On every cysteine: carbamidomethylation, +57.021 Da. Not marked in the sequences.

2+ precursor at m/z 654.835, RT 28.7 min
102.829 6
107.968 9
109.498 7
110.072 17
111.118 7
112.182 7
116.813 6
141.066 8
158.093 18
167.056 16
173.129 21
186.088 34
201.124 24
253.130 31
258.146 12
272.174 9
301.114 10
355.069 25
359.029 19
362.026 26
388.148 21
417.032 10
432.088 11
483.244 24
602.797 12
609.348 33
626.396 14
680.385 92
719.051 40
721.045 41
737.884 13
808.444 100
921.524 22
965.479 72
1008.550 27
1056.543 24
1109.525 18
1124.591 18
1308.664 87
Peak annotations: 110.072 Imm-H, 158.093 a2, 173.129 int. SL-CO, 186.088 b2, 201.124 int. SL, 253.130 y2, 301.114 b3, 388.148 b4, 609.348 y5, 680.385 y6, 808.444 y7, 921.524 y8, 1056.543 b10, 1308.664 precursor
Match: NADSLQASLRPH
Certainty: firm, 99%
Modified residues: none; Chemical formula: C54H89N19O19; Matched intensity: 54%; Cleavages seen: 7 of 11; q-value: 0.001; Source protein: Apolipoprotein A-IV (APOA4, P06727); Position in protein: 171-182; Species: Homo sapiens

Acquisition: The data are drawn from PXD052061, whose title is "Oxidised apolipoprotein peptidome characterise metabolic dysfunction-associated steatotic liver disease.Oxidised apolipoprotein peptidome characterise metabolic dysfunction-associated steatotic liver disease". Species: Homo sapiens. Recorded for this sample: material: serum. The spectra come from peptides that were not subjected to protease digestion. Spectra were acquired on Q Exactive.